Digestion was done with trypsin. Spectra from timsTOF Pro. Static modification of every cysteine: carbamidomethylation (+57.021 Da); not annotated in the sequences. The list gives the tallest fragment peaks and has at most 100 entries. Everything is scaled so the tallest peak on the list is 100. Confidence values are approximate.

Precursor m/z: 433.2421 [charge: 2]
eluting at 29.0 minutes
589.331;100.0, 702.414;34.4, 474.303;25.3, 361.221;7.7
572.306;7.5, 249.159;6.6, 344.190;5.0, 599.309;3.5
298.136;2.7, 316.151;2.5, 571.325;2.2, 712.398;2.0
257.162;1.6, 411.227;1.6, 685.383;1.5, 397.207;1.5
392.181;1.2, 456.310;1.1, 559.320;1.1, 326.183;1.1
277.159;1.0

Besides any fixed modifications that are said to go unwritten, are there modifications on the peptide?
No, none to report.

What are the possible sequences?
YIDISVR [confident]

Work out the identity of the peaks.
361.22	y3 +SVR
474.30	y4 +I
589.33	y5 +D
702.41	y6 +I
392.18	b3 +YID
257.16	y2-NH3
344.19	y3-NH3
571.33	y5-H2O
572.31	y5-NH3
685.38	y6-NH3
249.16	a2
316.15	DIS internal

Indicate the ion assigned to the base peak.
m/z 589.331 is due to y5, that is, the last 5 residues (DISVR), charge 1+.

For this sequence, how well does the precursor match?
By calculation the m/z is 433.2425, which means an error of -1.0 ppm.

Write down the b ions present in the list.
b3.

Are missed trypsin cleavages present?
None present.